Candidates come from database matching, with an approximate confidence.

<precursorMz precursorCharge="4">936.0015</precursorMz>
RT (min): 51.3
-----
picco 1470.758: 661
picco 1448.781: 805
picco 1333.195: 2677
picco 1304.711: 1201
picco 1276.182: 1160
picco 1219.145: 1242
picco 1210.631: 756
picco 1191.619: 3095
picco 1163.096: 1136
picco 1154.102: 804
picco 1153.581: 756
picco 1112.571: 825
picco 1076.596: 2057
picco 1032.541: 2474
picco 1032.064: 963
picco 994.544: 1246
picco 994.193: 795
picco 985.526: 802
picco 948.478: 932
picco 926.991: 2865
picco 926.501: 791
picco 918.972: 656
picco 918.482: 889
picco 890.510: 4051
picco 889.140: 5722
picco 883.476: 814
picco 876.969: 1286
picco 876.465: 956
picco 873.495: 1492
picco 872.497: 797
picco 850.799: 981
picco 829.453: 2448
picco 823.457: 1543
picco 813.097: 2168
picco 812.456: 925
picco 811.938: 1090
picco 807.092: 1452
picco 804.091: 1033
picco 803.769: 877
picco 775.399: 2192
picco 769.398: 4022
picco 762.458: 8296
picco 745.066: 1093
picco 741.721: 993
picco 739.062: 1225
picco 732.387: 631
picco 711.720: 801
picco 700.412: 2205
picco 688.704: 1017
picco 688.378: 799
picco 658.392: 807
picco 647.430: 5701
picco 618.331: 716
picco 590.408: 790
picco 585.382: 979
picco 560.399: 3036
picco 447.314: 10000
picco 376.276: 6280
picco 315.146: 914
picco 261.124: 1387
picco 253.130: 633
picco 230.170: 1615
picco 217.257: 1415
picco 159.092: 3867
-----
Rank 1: [TMT6plex]-ILEDEPHSK[TMT6plex]DETPLC[Carbamidomethyl]TLLDWQDSLAK[TMT6plex]
Assignment confidence: 99%
Calculated mass: 3739.9587 Da; Precursor mass error: +4.9 ppm; Backbone bonds with an ion: 19 of 25; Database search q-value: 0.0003; From protein: AT-rich interaction domain 1A (Arid1a, D4A3E3); Organism: Rattus norvegicus; Observed mass: 3739.977 Da; Order taken from the database: I1-E3, H7-D10, P13-L14
Peak annotations: imm W (159.092), tag ion (230.170), WQ internal (315.146), y1 (376.276), y2 (447.314), y3 (560.399), b3 (585.382), b12^3 (618.331), y4 (647.430), b14^3 (688.378), b4 (700.412), b15^3 (741.721), y5 (762.458), b16^3 (775.399), b10^2 (811.938), b17^3 (813.097), b5 (829.453), b18^3 (850.799), y6-H2O (872.497), y6-NH3 (873.495), b11^2 (876.465), b11^2 13C (876.969), b19^3 (889.140), y6 (890.510), b12-NH3^2 (918.482), b6 (926.501), b12^2 (926.991), b14^2 (1032.064), y7 (1076.596), b16-H2O^2 (1153.581), b16-NH3^2 (1154.102), y8 (1191.619), b17-NH3^2 (1210.631), b17^2 (1219.145), y9 (1304.711), b19^2 (1333.195)

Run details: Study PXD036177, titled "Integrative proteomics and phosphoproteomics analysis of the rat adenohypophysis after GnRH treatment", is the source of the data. Organism of origin: Rattus norvegicus. Sample details: material: adenohypophysis; multiplexed conditions: negative control and GnRH (gonadorelin) treated. Cleaved with trypsin. The fragmentation method was HCD, and the measurements were made on Q Exactive HF.